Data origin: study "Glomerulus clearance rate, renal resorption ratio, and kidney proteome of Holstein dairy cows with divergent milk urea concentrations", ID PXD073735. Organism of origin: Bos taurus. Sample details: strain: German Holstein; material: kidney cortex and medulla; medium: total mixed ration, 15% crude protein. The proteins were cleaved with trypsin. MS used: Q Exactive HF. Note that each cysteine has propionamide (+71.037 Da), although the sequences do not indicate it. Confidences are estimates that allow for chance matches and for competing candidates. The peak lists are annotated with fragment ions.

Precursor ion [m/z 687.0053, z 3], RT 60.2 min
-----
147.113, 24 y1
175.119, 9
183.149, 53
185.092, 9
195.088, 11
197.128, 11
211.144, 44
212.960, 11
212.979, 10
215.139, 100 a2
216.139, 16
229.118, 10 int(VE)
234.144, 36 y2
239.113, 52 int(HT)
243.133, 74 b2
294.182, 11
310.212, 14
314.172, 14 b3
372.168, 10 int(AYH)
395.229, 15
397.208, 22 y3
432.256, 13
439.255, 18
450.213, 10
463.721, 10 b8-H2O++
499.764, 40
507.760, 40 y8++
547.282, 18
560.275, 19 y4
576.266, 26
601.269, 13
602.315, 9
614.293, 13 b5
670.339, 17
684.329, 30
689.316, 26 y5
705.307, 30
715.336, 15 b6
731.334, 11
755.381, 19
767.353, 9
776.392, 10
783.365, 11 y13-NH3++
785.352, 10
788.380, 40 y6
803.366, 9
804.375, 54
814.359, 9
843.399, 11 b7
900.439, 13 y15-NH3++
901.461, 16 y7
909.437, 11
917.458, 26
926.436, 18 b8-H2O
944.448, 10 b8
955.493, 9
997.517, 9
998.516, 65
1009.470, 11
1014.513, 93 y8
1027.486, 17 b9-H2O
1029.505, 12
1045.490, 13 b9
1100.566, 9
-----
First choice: LEAYHTQTTP(+15.99)LVEYYSK
Chance of being right: 65%
Could also be: none of these 35%
Precursor neutral mass: 2057.994 Da